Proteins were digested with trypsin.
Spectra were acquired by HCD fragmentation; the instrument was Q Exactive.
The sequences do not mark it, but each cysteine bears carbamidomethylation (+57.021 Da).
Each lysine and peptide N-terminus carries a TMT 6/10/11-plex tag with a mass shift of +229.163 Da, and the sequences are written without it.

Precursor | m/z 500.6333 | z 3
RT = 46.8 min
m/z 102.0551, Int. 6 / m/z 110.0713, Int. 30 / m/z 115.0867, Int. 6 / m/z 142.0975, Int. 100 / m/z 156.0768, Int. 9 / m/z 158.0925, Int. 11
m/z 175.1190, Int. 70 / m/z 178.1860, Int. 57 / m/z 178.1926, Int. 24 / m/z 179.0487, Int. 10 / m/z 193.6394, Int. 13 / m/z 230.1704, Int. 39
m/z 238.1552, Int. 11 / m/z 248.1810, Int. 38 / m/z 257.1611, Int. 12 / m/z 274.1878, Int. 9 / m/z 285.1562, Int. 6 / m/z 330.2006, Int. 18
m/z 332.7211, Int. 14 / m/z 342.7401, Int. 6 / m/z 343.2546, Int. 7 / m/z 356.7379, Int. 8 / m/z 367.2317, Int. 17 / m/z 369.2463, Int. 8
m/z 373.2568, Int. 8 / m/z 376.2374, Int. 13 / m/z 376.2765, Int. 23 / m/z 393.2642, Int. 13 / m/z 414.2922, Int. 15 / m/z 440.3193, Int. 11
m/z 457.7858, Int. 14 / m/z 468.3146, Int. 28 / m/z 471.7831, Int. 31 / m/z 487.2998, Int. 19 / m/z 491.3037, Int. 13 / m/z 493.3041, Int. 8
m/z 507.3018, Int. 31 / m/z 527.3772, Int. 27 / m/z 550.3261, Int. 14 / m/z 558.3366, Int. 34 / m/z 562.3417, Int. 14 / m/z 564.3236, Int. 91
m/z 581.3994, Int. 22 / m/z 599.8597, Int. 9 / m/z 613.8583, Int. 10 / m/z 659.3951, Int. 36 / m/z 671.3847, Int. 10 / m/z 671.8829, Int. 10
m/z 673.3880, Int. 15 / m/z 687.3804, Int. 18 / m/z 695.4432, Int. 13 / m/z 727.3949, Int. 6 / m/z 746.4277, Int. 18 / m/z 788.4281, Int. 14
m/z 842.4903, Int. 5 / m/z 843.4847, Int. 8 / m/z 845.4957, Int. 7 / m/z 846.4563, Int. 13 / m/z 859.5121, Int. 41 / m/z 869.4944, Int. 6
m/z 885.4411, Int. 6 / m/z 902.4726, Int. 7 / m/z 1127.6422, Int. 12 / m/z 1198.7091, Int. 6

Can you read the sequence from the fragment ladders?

The precursor m/z of 500.6333 at charge 3+ translates to a neutral mass of 1498.878 Da.

y series, reading in from the C-terminus, initial value water plus a proton (19.018):
y1 175.1190: +156.1012 = R
y2 274.1878: +99.0688 = V
y3 373.2568: +99.0690 = V
y4 487.2998: +114.0430 = N
y5 558.3366: +71.0368 = A
y6 687.3804: +129.0438 = E
y7 788.4281: +101.0477 = T
y8 902.4726: +114.0445 = N
Taking the last y ion from MH+ leaves 597.41 = a gap, not read here

From these steps alone: <597.41>NTEANVVR.

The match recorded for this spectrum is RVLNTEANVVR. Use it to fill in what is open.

Gap 597.41 -> (+229.16)-RVL (597.417)
Whole peptide: calculated 1498.878 Da, measured 1498.878.

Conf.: very strong, 99%
What each peak is: 175.12: y1, 274.19: y2, 373.26: y3, 487.30: y4, 558.34: y5, 687.38: y6, 788.43: y7, 902.47: y8, 193.64: b1++, 356.74: b4++, 471.78: b6++, 507.30: b7++, 1127.64: b8, 564.32: b8++, 613.86: b9++, 158.09: y1-NH3, 257.16: y2-NH3, 885.44: y8-NH3, 468.31: b2-NH3, 581.40: b3-NH3, 695.44: b4-NH3, 285.16: internal-ANV, 102.06: immonium E, 230.17: cleaved tag